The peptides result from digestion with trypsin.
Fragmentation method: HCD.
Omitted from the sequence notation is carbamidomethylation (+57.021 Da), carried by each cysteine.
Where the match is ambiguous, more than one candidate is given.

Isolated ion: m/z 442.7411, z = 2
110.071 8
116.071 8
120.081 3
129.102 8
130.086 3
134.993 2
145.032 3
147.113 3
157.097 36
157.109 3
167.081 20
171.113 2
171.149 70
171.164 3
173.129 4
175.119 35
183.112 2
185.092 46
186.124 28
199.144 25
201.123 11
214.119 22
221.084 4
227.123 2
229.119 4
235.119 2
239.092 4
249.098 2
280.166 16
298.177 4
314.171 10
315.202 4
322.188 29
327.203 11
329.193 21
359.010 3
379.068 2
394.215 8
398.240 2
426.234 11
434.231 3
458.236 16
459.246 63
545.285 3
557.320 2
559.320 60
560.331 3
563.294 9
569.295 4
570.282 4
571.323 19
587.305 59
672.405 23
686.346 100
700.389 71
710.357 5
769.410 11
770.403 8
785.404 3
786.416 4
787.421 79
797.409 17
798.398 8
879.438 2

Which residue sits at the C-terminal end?
It is arginine (R).

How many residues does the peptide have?
Peptide length = 7 residues.

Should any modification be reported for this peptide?
None.

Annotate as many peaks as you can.
y1 +R at 175.12, y2 +F at 322.19, y3 +H at 459.25, y4 +Q at 587.31, y5 +L at 700.39, y6 +S at 787.42, y6++ at 394.22, b2 +PS at 185.09, b3 +L at 298.18, b4 +Q at 426.23, b5 +H at 563.29, b6 +F at 710.36, y1-H2O at 157.11, y4-H2O at 569.30, y4-NH3 at 570.28, y6-H2O at 769.41, b2-H2O at 167.08, b3-H2O at 280.17, b5-H2O at 545.29, a2 at 157.10, a4 at 398.24, p-NH3++ at 434.23, internal SL-CO at 173.13, internal SL-H2O at 183.11, internal SL at 201.12, H immonium at 110.07, F immonium at 120.08

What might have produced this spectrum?
1) PSLQHFR, 99%

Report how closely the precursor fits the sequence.
The calculated m/z equals 442.7405; accordingly, the error equals +1.4 ppm.

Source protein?
Bifunctional peptidase and arginyl-hydroxylase JMJD5 (KDM8, Q8N371), residues 190 to 196 (other genes whose proteins hold it: 1).

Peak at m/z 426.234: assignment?
Ion: b4. m/z: 426.234. Corresponds to the first 4 residues (PSLQ), charge 1+.